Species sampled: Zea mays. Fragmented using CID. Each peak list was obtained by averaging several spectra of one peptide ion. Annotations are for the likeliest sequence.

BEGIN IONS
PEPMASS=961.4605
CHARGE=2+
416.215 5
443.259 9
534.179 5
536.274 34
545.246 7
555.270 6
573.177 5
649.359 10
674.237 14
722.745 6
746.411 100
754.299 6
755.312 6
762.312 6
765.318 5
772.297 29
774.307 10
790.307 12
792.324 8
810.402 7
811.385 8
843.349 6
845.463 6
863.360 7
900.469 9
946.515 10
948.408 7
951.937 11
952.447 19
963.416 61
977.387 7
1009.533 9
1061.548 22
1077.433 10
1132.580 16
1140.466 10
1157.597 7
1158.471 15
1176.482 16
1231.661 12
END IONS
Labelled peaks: 536.274 is y(4) | 649.359 is y(5) +L | 746.411 is y(6) +P | 845.463 is y(7) +V | 946.515 is y(8) +T | 1061.548 is y(9) +D | 1132.580 is y(10) +A | 1231.661 is y(11) +V | 790.307 is b(8) | 1077.433 is b(11) +ADT | 1176.482 is b(12) +V | 573.177 is b(6)-NH3 | 772.297 is b(8)-H2O | 843.349 is b(9)-H2O | 1158.471 is b(12)-H2O | 762.312 is a(8) | 952.447 is precursor-H2O^2
Candidate sequences:
1. DDSQSGTVADTVPLPTYR (probable)
Modified residues: none
Formula: C81H128N22O32
Calculated mass: 1920.9065 Da
Matched intensity: 59%
Bonds covered: 8 of 17
Order not fixed by the main ion series: D1-T7, P15-R18